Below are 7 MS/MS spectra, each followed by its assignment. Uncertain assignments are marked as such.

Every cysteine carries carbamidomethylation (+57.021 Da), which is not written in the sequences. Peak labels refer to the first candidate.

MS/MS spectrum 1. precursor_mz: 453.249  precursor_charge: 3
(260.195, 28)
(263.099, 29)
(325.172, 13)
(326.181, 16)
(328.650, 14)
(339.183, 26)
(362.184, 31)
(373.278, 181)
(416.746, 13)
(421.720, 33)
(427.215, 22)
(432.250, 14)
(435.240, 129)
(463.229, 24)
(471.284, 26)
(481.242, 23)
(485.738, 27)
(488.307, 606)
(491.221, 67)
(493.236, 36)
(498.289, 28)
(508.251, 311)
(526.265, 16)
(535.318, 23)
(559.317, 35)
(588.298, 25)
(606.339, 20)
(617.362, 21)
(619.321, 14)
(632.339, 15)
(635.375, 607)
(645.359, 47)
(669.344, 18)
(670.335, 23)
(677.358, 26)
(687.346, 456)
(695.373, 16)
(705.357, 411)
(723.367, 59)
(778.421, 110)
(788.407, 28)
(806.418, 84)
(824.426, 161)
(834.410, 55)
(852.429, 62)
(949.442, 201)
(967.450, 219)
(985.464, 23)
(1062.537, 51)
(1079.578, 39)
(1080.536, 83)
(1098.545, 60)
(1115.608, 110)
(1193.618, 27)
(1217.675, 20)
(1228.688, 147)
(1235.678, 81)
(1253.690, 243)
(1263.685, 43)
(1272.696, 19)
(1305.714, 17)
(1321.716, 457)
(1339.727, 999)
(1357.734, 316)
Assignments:
y(2): 260.195
y(3): 373.278
y(4): 488.307
y(5): 635.375
y(8): 1115.608
y(9): 1228.688
b(5): 723.367
b(5)(2+): 362.184
b(7): 985.464
b(7)(2+): 493.236
b(8): 1098.545
y(4)-NH3: 471.284
y(5)-H2O: 617.362
y(6)-NH3(2+): 416.746
y(9)-NH3(2+): 606.339
b(4)-H2O: 491.221
b(5)-H2O: 705.357
b(6)-H2O: 852.429
b(6)-NH3(2+): 427.215
b(7)-H2O: 967.450
b(8)-H2O: 1080.536
b(9)-H2O: 1193.618
a(5): 695.373
prec: 1357.734
int HEK(hib)-H2O: 463.229
int HEK(hib): 481.242
Best match: ELHEK(hib)FDLLK, probability 0.90
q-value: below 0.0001 | Protein: Septin-11 (Septin11, Q8C1B7) | Species: Mus musculus | Neutral mass: 1356.725 Da | Order not fixed by the main ion series: H3-K5, L9-K10

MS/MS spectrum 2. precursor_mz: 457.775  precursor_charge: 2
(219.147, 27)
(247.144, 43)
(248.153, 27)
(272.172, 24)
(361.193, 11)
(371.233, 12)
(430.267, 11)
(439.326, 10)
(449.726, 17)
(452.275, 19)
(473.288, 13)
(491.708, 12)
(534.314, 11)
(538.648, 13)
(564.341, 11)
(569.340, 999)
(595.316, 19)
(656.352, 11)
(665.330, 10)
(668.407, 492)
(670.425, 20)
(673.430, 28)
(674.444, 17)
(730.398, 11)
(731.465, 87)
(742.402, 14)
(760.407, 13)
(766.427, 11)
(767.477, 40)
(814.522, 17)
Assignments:
y(2): 272.172
y(4): 569.340
y(5): 668.407
y(6): 767.477
b(2): 247.144
a(2): 219.147
Best match: FVVPK(lac)PR, probability 0.75
Neutral mass: 913.535 Da

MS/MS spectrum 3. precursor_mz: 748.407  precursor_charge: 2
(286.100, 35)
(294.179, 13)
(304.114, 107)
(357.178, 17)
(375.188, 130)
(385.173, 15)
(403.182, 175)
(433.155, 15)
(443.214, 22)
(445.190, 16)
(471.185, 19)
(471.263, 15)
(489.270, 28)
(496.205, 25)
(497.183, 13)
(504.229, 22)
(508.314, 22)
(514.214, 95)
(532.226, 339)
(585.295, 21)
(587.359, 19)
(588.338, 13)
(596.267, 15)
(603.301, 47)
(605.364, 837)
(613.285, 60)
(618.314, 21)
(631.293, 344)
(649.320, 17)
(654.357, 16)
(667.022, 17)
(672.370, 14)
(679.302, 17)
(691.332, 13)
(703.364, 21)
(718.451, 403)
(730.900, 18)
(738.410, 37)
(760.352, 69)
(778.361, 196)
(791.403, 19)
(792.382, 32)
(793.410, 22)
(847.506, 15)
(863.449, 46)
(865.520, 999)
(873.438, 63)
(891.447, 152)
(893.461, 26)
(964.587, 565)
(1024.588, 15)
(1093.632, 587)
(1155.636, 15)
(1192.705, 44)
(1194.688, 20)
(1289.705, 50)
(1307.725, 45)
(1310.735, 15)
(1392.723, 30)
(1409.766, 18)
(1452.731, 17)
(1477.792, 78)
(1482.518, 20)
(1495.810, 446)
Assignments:
y(2): 294.179
y(3): 508.314
y(4): 605.364
y(5): 718.451
y(6): 865.520
y(7): 964.587
y(8): 1093.632
y(9): 1192.705
y(10): 1307.725
b(3): 304.114
b(4): 403.182
b(5): 532.226
b(6): 631.293
b(7): 778.361
b(8): 891.447
y(4)-H2O: 587.359
y(4)-NH3: 588.338
y(10)-H2O: 1289.705
b(3)-H2O: 286.100
b(4)-H2O: 385.173
b(5)-H2O: 514.214
b(6)-H2O: 613.285
b(7)-H2O: 760.352
b(8)-H2O: 873.438
a(4): 375.188
a(5): 504.229
a(6): 603.301
a(8): 863.449
prec: 1495.810
int DVEV: 443.214
int TDVE: 445.190
int EVFL: 489.270
Best match: STDVEVFLPK(hib)FK, probability 0.90
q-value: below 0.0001 | Protein: Leukocyte elastase inhibitor (Serpinb9, O08797) | Species: Mus musculus | Neutral mass: 1494.799 Da | Order not fixed by the main ion series: S1-T2, F11-K12

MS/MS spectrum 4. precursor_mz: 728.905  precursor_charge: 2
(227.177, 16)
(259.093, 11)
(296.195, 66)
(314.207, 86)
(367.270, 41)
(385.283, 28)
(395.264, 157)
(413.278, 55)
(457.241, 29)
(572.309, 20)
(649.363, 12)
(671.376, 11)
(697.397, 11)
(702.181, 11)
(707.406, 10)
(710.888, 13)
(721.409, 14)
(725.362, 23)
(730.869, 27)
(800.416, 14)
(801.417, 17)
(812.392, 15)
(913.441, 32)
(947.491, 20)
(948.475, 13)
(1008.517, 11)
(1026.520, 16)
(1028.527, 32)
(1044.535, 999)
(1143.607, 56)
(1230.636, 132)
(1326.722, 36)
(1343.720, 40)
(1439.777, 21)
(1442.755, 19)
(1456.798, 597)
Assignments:
y(4): 457.241
y(5): 671.376
y(6): 800.416
y(7): 947.491
y(8): 1044.535
y(9): 1143.607
y(9)(2+): 572.309
y(10): 1230.636
y(11): 1343.720
b(2): 227.177
b(3): 314.207
b(4): 413.278
y(8)-H2O: 1026.520
b(3)-H2O: 296.195
b(4)-H2O: 395.264
a(4): 385.283
prec: 1456.798
int PFEK(hib)H: 725.362
int PFEK(hib)HS: 812.392
Best match: LLSVPFEK(hib)HSTL, probability 0.90
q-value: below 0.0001 | Protein: 6-phosphogluconolactonase (Pgls, Q9CQ60) | Species: Mus musculus | Neutral mass: 1455.795 Da | Order not fixed by the main ion series: H9-L12

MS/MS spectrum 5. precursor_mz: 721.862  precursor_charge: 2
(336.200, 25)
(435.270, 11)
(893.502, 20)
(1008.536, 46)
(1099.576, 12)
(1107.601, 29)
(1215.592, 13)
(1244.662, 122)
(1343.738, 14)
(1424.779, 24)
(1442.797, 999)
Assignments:
y(9): 1215.592
Best match: NLGYNEK(hib)YDLK, probability 0.25; or NLGYNEKYDLK(hib), probability 0.10
Neutral mass: 1441.709 Da

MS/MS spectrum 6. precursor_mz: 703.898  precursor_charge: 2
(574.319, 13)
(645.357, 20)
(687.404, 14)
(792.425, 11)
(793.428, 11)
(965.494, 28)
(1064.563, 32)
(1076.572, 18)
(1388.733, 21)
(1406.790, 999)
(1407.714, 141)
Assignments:
y(5): 574.319
y(6): 687.404
y(8): 965.494
y(9): 1064.563
b(8): 1076.572
prec: 1406.790
Best match: K(hib)KVYDLNEIAK, probability 0.30; or KK(hib)VYDLNEIAK, probability 0.10
Neutral mass: 1405.781 Da

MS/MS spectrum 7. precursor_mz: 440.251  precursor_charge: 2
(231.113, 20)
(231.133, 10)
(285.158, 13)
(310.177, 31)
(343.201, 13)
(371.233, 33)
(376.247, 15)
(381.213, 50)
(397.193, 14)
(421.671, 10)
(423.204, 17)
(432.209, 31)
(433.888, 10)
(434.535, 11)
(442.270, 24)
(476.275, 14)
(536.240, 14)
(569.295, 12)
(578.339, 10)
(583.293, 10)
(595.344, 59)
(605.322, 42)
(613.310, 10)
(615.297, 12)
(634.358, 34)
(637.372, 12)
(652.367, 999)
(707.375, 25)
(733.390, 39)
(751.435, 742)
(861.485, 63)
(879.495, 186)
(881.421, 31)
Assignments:
y(2): 310.177
y(3): 381.213
y(4): 595.344
y(5): 652.367
y(6): 751.435
b(4): 285.158
b(7): 733.390
prec: 879.495
int GK(hib)A: 343.201
int AVGK(hib): 442.270
Best match: GAVGK(hib)AYK, probability 0.90
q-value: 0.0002 | Protein: Glycine--tRNA ligase (Gars1, Q9CZD3) | Species: Mus musculus | Neutral mass: 878.487 Da | Order not fixed by the main ion series: G1-A2

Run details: The sample was taken from Mus musculus. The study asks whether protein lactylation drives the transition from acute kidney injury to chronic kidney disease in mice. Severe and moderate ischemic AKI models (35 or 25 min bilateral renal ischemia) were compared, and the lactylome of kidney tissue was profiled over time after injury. Proteolysis: trypsin. MS used: timsTOF Pro. The software merged each recognised isotope cluster into one peak at charge 1.